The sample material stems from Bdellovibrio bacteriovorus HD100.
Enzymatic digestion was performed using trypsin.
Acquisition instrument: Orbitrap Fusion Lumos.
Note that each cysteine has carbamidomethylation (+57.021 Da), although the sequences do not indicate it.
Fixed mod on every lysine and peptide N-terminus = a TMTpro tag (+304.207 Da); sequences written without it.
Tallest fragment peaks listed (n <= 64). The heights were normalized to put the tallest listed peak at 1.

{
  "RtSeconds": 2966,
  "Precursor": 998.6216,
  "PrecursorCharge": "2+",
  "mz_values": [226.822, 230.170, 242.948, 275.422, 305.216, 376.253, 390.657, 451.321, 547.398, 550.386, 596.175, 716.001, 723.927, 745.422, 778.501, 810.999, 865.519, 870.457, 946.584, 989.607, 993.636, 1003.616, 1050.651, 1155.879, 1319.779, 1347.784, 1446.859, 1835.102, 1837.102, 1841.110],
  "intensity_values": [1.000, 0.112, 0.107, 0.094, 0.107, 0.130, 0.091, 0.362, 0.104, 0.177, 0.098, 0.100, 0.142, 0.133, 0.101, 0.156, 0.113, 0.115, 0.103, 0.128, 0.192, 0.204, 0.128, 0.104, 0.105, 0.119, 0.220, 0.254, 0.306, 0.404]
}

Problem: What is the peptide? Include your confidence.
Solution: AANKGPAEVVK (prob. 99%)

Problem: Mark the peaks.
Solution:
y1	451.32
y2	550.39
y4	778.50
y6	946.58
y7	1003.62
y10++	811.00
b1	376.25
b4	993.64
b5	1050.65
b8	1347.78
b9	1446.86
b9++	723.93
p-H2O++	989.61
cleaved tag	305.22